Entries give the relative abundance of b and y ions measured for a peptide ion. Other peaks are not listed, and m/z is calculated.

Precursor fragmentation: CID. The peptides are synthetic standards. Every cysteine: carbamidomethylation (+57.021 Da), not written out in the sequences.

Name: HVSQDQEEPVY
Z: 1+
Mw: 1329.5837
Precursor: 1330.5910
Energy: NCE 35
mz: [452.225, 567.252, 695.311, 764.346, 824.353, 953.396, 1050.449, 1149.517]
rel: [1, 6, 8, 1, 20, 100, 5, 63]
ion: ["b4", "b5", "b6", "y6", "b7", "b8", "b9", "b10"]

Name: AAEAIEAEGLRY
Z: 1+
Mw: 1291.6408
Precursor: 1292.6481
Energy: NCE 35
mz: [451.266, 456.245, 508.288, 585.288, 637.330, 656.325, 708.367, 785.368, 837.410, 842.389, 950.494, 955.473, 1021.531, 1111.574, 1150.574, 1221.611]
rel: [1, 2, 42, 4, 3, 5, 60, 4, 4, 7, 4, 4, 100, 45, 9, 3]
ion: ["y3", "b5", "y4", "b6", "y5", "b7", "y6", "b8", "y7", "b9", "y8", "b10", "y9", "b11", "y10", "y11"]

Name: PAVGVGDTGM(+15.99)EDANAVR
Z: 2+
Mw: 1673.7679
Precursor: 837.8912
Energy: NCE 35
mz: [268.166, 274.187, 325.187, 345.224, 424.255, 459.267, 481.277, 530.305, 596.304, 597.756, 626.267, 645.331, 675.801, 697.352, 704.312, 754.373, 774.374, 789.365, 901.408, 921.409, 978.431, 1030.451, 1079.479, 1145.478, 1194.505, 1216.515, 1251.527, 1330.558, 1350.595, 1401.595, 1407.617, 1500.663, 1506.685]
rel: [6, 2, 12, 4, 19, 7, 4, 32, 31, 6, 2, 10, 8, 9, 20, 40, 18, 6, 4, 6, 32, 7, 59, 24, 21, 4, 100, 4, 11, 4, 37, 10, 4]
ion: ["b3", "y2", "b4", "y3", "b5", "y4", "b6", "y5", "b7", "y11^2+", "y12^2+", "y6", "y13^2+", "b8", "y14^2+", "b9", "y7", "y16^2+", "b10", "y8", "y9", "b11", "y10", "b12", "y11", "b13", "y12", "b14", "y13", "b15", "y14", "b16", "y15"]

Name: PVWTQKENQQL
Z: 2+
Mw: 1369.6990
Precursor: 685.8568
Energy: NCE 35
mz: [197.128, 260.160, 370.708, 383.208, 388.219, 484.255, 492.251, 494.757, 502.262, 556.280, 587.796, 612.314, 620.309, 631.305, 637.330, 740.409, 759.400, 869.452, 887.458, 983.495, 988.506, 1111.553, 1174.585, 1273.654]
rel: [10, 18, 16, 53, 7, 43, 4, 1, 13, 13, 74, 100, 100, 6, 7, 24, 56, 32, 37, 28, 75, 53, 96, 4]
ion: ["b2", "y2", "b6^2+", "b3", "y3", "b4", "b8^2+", "y8^2+", "y4", "b9^2+", "y9^2+", "b5", "b10^2+", "y5", "y10^2+", "b6", "y6", "b7", "y7", "b8", "y8", "b9", "y9", "y10"]

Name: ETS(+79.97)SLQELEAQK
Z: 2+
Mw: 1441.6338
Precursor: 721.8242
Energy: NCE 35
mz: [231.098, 275.171, 346.208, 398.096, 423.222, 475.251, 479.764, 485.128, 523.280, 588.335, 598.212, 606.779, 657.303, 717.378, 845.436, 855.313, 958.520, 968.397, 1045.552, 1097.440, 1168.477, 1212.551, 1296.536]
rel: [2, 11, 48, 3, 2, 100, 2, 1, 1, 61, 3, 7, 9, 1, 62, 5, 12, 5, 9, 6, 2, 4, 5]
ion: ["b2", "y2", "y3", "b3", "y7^2+", "y4", "y8^2+", "b4", "y9^2+", "y5", "b5", "y10^2+", "y11^2+", "y6", "y7", "b7", "y8", "b8", "y9", "b9", "b10", "y10", "b11"]

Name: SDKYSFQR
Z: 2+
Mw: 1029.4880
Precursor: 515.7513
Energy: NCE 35
mz: [175.119, 203.066, 303.178, 331.161, 414.722, 428.695, 450.246, 472.235, 494.225, 537.278, 581.257, 700.341, 728.325, 828.436, 856.384]
rel: [11, 2, 9, 8, 98, 2, 15, 11, 40, 68, 5, 100, 3, 6, 7]
ion: ["y1", "b2", "y2", "b3", "y6^2+", "b7^2+", "y3", "y7^2+", "b4", "y4", "b5", "y5", "b6", "y6", "b7"]